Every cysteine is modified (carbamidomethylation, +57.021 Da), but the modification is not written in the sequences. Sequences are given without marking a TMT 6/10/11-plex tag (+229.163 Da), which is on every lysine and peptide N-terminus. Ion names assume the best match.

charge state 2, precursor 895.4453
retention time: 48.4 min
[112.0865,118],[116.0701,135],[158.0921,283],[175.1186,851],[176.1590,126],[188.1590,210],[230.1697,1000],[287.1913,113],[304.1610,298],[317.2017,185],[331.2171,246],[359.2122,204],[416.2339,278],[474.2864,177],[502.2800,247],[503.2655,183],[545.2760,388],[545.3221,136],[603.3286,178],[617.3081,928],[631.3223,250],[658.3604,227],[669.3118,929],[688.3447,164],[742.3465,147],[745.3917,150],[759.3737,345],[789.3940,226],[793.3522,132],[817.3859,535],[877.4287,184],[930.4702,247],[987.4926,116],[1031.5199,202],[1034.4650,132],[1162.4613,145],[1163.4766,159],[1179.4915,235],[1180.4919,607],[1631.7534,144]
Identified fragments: 175.1186 is y1, 759.3737 is y7, 359.2122 is b1, 416.2339 is b2, 503.2655 is b3, 631.3223 is b4, 688.3447 is b5, 817.3859 is b6, 930.4702 is b7, 1031.5199 is b8, 158.0921 is y1-17, 742.3465 is y7-17, 331.2171 is a1, 603.3286 is a4, 789.3940 is a6, 112.0865 is imm R-17, 230.1697 is cleaved tag
Best match: EGSQGELTPANSQSR
Estimated confidence: 0.99
Modified residues: only the fixed ones; Chemical formula: C69[13C]4H121N22[15N]O29; Share of listed intensity explained: 47%; Backbone bonds with an ion: 9 of 14; From protein: COP9 signalosome complex subunit 1 (GPS1, Q13098); Species: Homo sapiens; Precursor neutral mass: 1788.876 Da

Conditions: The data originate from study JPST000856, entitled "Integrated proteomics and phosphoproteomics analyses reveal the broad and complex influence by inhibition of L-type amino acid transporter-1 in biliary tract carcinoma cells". Source organism: Homo sapiens. Recorded for this sample: strain: KKU-213; material: biliary tract cancer cells; extract: whole proteome. The digesting enzyme was trypsin. The instrument was Q Exactive.